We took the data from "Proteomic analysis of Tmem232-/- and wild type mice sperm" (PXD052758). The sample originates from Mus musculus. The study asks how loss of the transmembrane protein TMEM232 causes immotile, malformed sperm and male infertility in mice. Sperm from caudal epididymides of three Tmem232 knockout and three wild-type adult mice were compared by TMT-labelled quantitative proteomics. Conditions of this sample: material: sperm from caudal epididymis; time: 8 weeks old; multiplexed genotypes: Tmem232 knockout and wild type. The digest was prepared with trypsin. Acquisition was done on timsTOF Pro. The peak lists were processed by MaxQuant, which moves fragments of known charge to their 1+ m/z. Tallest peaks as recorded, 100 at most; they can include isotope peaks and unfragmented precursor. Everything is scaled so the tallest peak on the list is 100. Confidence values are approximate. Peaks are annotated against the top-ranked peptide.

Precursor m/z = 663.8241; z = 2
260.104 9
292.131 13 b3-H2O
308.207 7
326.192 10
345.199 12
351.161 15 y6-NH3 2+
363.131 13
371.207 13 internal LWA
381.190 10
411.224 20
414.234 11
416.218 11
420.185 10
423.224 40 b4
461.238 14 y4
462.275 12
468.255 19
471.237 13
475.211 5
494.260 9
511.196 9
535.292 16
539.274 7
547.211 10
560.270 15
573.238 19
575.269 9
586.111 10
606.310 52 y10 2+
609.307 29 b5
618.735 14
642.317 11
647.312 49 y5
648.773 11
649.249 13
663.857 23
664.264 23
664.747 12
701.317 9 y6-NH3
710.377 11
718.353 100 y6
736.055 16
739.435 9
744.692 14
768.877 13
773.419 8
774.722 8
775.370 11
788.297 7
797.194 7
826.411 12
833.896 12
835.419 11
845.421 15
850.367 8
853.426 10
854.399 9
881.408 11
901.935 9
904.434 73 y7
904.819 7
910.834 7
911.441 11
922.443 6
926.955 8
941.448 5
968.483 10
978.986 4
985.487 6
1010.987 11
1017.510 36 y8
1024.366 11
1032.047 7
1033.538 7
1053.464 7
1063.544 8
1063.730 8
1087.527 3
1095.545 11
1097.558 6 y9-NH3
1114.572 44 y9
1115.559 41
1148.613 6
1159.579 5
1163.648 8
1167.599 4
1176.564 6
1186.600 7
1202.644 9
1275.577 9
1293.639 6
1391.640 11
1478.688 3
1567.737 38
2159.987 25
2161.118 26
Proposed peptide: DPPLWAWEANK
Posterior probability: 99%
Runners-up: -
Chemical formula: C63H87N15O17
Calculated mass: 1325.6404 Da
Intensity explained: 35%
Bonds covered: 7 of 10
Protein match: Sperm microtubule inner protein 6 (SPMIP6, Q2MH31)
Location: 31-41
Observed mass: 1325.634 Da